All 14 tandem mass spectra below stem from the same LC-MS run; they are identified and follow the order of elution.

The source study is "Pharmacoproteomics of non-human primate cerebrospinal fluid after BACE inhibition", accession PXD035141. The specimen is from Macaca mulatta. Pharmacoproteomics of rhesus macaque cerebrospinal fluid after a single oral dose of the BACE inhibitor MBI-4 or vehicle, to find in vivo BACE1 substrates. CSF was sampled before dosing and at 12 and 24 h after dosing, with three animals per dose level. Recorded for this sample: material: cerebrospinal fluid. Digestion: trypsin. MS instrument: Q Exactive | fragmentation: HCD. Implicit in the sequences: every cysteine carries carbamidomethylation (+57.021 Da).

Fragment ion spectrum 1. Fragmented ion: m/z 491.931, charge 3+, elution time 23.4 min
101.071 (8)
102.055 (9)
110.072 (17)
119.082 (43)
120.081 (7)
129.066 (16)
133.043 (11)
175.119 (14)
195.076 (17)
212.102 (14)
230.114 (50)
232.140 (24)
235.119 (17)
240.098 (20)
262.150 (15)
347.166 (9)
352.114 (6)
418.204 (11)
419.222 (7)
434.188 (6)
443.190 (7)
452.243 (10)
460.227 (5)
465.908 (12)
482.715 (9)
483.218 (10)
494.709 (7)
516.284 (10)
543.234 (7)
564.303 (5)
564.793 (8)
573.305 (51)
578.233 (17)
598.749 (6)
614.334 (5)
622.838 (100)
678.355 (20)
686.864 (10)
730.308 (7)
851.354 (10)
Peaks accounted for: y1 +R (175.119), y8^2 (516.284), y9^2 +N (573.305), y10^2 +V (622.838), y11^2 +Q (686.864), b2 +TQ (230.114), y9-18^2 (564.303), y9-17^2 (564.793), y11-17^2 (678.355), b2-18 (212.102), Q immonium (101.071), E immonium (102.055)
Best hit: TQVNTQTEQLRR
Assignment confidence: 90%
Also possible: -

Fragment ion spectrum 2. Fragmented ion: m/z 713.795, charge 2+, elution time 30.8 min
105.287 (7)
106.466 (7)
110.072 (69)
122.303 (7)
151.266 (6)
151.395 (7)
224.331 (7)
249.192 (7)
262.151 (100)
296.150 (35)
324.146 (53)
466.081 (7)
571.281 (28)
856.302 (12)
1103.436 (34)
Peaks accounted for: y2 +SR (262.151), y5 +PPD (571.281), y9 (1103.436), b2 +HW (324.146), b6 (856.302), a2 (296.150), H immonium (110.072)
Best hit: HWNECEPPDSR
Assignment confidence: 90%
Also possible: -

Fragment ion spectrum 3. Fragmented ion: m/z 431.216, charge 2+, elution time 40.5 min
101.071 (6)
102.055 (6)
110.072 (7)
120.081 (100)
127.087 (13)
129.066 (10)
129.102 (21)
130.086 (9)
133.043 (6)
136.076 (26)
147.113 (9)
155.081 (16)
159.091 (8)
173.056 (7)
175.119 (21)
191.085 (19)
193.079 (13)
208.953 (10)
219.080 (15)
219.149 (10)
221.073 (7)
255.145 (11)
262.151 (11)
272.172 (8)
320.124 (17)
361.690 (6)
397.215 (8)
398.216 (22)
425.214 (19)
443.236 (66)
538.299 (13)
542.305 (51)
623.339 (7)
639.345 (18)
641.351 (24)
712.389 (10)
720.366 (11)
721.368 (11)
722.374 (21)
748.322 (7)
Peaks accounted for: y1 +R (175.119), y2 +P (272.172), y4 +GN (443.236), y5 +V (542.305), b2 +DG (173.056), b3 +F (320.124), y2-17 (255.145), F immonium (120.081)
Best hit: DGFVGNPR
Assignment confidence: 98%
Also possible: -

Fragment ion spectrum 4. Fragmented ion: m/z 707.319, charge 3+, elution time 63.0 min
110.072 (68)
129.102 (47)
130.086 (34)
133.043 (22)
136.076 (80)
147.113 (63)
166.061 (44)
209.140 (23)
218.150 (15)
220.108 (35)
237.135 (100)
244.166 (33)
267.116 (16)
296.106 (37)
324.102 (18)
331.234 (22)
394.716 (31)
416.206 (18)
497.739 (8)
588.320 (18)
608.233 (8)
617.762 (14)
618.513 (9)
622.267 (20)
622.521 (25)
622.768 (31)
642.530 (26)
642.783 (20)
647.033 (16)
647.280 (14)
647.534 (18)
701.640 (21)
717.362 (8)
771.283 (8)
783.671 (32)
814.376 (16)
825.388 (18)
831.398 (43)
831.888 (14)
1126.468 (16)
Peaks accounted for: y1 +K (147.113), y5 (588.320), y6 +E (717.362), y7 +N (831.398), y7^2 (416.206), y8^2 +Y (497.739), y14^2 (825.388), b2 +CY (324.102), b4 +FH (608.233), b5 +Y (771.283), b9 (1126.468), y1-18 (129.102), y1-17 (130.086), y7-17 (814.376), a1 (133.043), a2 (296.106), prec-17^3 (701.640), H immonium (110.072), Y immonium (136.076)
Best hit: CYFHYLANGYNENNGRK
Assignment confidence: 99%
Also possible: -

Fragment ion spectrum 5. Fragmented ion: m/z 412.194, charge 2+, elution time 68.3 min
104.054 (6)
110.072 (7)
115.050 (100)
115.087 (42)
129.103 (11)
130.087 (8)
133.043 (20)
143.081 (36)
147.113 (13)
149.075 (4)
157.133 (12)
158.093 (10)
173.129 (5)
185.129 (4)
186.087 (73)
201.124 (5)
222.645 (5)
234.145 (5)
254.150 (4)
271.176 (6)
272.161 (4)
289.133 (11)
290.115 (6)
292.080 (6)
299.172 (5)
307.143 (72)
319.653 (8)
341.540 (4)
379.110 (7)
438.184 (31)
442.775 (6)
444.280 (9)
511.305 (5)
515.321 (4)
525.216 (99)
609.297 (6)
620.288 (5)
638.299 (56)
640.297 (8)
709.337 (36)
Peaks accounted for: y1 +K (147.113), y5 (638.299), y5^2 (319.653), y6 +A (709.337), b2 +NA (186.087), y1-18 (129.103), y1-17 (130.087), a2 (158.093), internal CAM[Oxidation] (379.110), M immonium (104.054), C(cam) immonium (133.043)
Best hit: NACAM[Oxidation]LK
Assignment confidence: 90%
Also possible: -

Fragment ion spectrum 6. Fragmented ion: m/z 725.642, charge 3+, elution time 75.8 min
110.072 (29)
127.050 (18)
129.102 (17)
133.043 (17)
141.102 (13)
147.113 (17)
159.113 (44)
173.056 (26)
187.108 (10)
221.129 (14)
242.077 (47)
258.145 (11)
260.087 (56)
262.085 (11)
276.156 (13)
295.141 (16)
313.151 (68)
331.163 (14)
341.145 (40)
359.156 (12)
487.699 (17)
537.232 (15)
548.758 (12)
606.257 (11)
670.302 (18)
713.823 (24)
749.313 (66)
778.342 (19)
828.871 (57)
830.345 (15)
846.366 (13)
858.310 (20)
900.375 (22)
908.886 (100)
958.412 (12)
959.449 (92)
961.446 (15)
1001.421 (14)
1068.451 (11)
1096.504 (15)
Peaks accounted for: y1 +K (147.113), y2 +E (276.156), y6 (749.313), y8 +PL (959.449), y9 +H (1096.504), y9^2 (548.758), y11^2 +GW (670.302), y12^2 +S (713.823), y13^2 +E (778.342), y14^2 +T (828.871), y15^2 +C (908.886), y16^2 +V (958.412), b2 +GD (173.056), b3 +S (260.087), b4 +V (359.156), y1-18 (129.102), y2-18 (258.145), y15-17^2 (900.375), b3-18 (242.077), b4-18 (341.145), a4 (331.163), internal SV-28 (159.113), internal SV (187.108), internal CT (262.085), H immonium (110.072), C(cam) immonium (133.043)
Best hit: GDSVCTESGWHPLPSCEEK
Assignment confidence: 99%
Also possible: -

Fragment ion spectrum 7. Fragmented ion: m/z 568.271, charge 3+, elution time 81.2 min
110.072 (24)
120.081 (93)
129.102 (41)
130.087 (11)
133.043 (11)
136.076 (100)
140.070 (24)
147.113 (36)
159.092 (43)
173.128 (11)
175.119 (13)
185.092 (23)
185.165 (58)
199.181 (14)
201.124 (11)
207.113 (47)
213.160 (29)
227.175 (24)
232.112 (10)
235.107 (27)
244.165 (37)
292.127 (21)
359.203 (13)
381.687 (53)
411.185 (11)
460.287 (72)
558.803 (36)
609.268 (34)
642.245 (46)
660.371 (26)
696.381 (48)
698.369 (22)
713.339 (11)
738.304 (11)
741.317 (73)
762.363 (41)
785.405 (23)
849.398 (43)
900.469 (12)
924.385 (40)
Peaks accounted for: y1 +K (147.113), y6 (762.363), y6^2 (381.687), y7 +S (849.398), b3 +CLH (411.185), b5 +AC (642.245), b6 +V (741.317), y1-18 (129.102), y1-17 (130.087), y6-64 (698.369), y7-64 (785.405), a1 (133.043), H immonium (110.072)
Best hit: CLHACVISPEIM[Oxidation]EK
Assignment confidence: 90%
Also possible: -

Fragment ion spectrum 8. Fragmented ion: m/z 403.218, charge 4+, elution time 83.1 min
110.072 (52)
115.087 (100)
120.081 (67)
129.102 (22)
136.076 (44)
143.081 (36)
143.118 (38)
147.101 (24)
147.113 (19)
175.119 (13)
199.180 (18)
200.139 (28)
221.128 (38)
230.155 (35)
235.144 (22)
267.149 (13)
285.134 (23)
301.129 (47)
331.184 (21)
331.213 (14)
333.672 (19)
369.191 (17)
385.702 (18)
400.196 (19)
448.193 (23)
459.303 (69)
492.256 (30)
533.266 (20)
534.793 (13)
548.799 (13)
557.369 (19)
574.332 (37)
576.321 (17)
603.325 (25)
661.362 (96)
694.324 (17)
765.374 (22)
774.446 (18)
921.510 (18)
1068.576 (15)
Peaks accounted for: y1 +K (147.113), y4 +GVR (459.303), y4^2 (230.155), y5 +D (574.332), y6 +S (661.362), y6^2 (331.184), y6^3 (221.128), y7 +I (774.446), y8 +F (921.510), y9 +F (1068.576), y9^2 (534.793), y10^2 +H (603.325), b2 +AA (143.081), y1-18 (129.102), a2 (115.087), internal HF (285.134), internal YH (301.129), internal VYH (400.196), H immonium (110.072), F immonium (120.081), Y immonium (136.076)
Best hit: AAVYHFFISDGVRK
Assignment confidence: 99%
Also possible: -

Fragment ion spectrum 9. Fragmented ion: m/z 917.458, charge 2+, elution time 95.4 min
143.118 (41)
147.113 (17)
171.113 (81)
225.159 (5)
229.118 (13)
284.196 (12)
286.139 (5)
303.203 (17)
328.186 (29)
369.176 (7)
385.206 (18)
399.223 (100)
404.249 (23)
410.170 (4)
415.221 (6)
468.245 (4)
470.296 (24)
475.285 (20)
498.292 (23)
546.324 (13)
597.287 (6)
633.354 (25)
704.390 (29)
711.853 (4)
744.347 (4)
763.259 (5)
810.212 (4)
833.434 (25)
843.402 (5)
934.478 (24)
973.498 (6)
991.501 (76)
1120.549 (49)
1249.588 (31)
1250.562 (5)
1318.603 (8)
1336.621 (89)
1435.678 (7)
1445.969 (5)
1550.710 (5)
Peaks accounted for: y1 +K (147.113), y3 +GV (303.203), y4 +T (404.249), y5 +A (475.285), y6 +A (546.324), y7 +S (633.354), y8 +A (704.390), y9 +E (833.434), y10 +T (934.478), y11 +G (991.501), y12 +E (1120.549), y13 +E (1249.588), y14 +S (1336.621), y15 +V (1435.678), y16 +D (1550.710), b2 +AV (171.113), b3 +L (284.196), b4 +D (399.223), b5 +V (498.292), b8 +SEE (843.402), y11-18 (973.498), y14-18 (1318.603), a2 (143.118), a5 (470.296), internal LD (229.118), internal VLD (328.186), internal LDVS (415.221)
Best hit: AVLDVSEEGTEASAATGVK
Assignment confidence: 99%
Also possible: -

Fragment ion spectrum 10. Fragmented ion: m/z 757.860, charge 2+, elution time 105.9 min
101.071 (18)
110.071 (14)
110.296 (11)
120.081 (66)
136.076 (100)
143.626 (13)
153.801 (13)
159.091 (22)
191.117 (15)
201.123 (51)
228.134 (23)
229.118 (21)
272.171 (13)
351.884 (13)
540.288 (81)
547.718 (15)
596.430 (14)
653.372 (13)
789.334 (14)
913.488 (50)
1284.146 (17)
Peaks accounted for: y2 +PR (272.171), y5 +PGN (540.288), y6 +L (653.372), y8 +PY (913.488), b2 +DL (229.118), a2 (201.123), Y immonium (136.076)
Best hit: DLEEDPYLPGNPR
Assignment confidence: 90%
Also possible: -

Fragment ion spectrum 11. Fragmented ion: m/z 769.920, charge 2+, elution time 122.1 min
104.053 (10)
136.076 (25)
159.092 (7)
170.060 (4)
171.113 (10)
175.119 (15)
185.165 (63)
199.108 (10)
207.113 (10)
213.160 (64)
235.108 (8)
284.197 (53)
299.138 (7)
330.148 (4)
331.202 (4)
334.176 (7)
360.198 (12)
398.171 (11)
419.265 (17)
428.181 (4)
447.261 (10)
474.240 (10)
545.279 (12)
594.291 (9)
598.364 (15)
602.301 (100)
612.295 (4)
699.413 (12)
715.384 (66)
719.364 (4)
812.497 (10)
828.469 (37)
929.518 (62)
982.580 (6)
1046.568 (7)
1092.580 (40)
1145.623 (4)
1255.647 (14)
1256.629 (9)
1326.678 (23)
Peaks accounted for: y1 +R (175.119), y3 +GQ (360.198), y4 +N (474.240), y5 +A (545.279), y6 +G (602.301), y7 +I (715.384), y8 +L (828.469), y9 +T (929.518), y10 +Y (1092.580), y11 +Y (1255.647), y12 +A (1326.678), b2 +LV (213.160), b3 +A (284.197), b4 +Y (447.261), a2 (185.165), a4 (419.265), internal VA (171.113), internal AY-28 (207.113), internal AY (235.108), internal VAY (334.176), internal AYY (398.171), internal YYT (428.181), Y immonium (136.076)
Best hit: LVAYYTLIGANGQR
Assignment confidence: 99%
Also possible: -

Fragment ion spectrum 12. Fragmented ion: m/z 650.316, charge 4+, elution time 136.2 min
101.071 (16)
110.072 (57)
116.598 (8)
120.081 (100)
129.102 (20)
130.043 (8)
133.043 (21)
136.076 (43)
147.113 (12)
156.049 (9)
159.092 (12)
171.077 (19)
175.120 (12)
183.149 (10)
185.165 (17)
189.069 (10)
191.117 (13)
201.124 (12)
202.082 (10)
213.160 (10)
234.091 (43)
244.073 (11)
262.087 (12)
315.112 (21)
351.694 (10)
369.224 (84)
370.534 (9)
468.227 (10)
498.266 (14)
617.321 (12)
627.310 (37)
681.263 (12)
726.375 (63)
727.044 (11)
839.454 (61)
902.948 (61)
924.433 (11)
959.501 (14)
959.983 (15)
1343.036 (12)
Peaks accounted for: y1 +R (175.120), y3 +PP (369.224), y4 +E (498.266), y5 +E (627.310), y6 +V (726.375), y7 +I (839.454), y16^2 (902.948), y17^2 +L (959.501), y19^3 +NF (727.044), b2 +CT (262.087), b6 (681.263), b2-18 (244.073), b3-18 (315.112), a1 (133.043), a2 (234.091), internal VI-28 (185.165), internal SN (202.082), internal VI (213.160), H immonium (110.072), F immonium (120.081)
Best hit: CTASNFLGTATHDFHVIVEEPPR
Assignment confidence: 90%
Also possible: -

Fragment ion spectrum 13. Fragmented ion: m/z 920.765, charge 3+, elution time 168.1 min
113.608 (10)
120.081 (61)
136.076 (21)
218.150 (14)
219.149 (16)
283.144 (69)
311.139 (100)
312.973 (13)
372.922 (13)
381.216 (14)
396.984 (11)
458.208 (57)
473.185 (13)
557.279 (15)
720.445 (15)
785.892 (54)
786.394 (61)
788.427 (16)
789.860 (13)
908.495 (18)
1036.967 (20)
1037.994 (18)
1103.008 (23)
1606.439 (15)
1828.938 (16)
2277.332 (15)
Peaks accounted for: y2 +AK (218.150), y3 +Y (381.216), y14^2 (785.892), b2 +FY (311.139), b3 +F (458.208), b4 +V (557.279), a2 (283.144), F immonium (120.081), Y immonium (136.076), y14^2 M+1 (786.394)
Best hit: FYFVMGGICDPGNSHENDIILYAK
Assignment confidence: 90%
Also possible: -

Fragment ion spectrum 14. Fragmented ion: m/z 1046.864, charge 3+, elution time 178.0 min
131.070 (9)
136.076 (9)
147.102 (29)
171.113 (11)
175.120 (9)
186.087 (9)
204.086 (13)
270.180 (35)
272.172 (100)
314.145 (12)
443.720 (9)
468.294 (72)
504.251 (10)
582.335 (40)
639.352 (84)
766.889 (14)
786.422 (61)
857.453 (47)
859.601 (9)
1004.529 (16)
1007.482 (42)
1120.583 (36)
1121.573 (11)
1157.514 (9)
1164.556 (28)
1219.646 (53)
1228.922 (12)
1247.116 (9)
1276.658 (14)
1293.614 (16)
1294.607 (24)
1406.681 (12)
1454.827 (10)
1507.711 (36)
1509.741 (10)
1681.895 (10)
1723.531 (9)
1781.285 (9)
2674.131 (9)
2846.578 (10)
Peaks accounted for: y1 +R (175.120), y2 +P (272.172), y4 +PV (468.294), y5 +N (582.335), y6 +G (639.352), y7 +F (786.422), y8 +A (857.453), y9 +F (1004.529), y10 +C (1164.556), y11 +E (1293.614), y12 +L (1406.681), y13 +T (1507.711), b9 (1007.482), b9^2 (504.251), b10 +L (1120.583), b11 +V (1219.646), b12 +G (1276.658), b14^2 +QQ (766.889), internal GQ (186.087), internal LVG (270.180), internal GQQ (314.145), Y immonium (136.076), y11 M+1 (1294.607)
Best hit: ARFPAETYALVGQQVTLECFAFGNPVPR
Assignment confidence: 99%
Also possible: -